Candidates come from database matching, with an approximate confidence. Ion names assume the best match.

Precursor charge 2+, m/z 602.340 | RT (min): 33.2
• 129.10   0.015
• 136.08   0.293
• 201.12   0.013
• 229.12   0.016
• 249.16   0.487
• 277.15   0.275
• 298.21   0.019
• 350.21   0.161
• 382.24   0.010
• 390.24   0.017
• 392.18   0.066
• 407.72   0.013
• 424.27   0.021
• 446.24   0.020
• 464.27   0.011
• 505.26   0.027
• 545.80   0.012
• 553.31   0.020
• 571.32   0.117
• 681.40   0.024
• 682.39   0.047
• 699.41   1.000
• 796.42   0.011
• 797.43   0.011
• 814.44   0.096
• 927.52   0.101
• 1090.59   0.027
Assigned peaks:
- 129.10: y1-H2O
- 136.08: imm(Y)
- 201.12: int LD-CO
- 229.12: int LD
- 249.16: a2
- 277.15: b2
- 350.21: y6++
- 390.24: b3
- 392.18: int YLD
- 407.72: y7++
- 424.27: int PGLR
- 464.27: y8++
- 505.26: b4
- 545.80: y9++
- 553.31: int PGLRE
- 681.40: y6-H2O
- 682.39: y6-NH3
- 699.41: y6
- 796.42: y7-H2O
- 797.43: y7-H2O M+1
- 814.44: y7
- 927.52: y8
- 1090.59: y9
Best candidate: LYLDPGLREK
Assignment confidence: 90%
Bond coverage: 4 of 9 | Protein: Multifunctional procollagen lysine hydroxylase and glycosyltransferase LH3 (PLOD3, O60568) | Taxon: Homo sapiens | Neutral mass: 1202.665 Da | Stretches of unproven order: P5-K10

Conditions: The sample material stems from Homo sapiens. Experimental condition: strain: HEK293; material: cells; extract: total proteome; method: SILAC labelling; fraction: 03. The protease here was trypsin. Fragmentation method: HCD.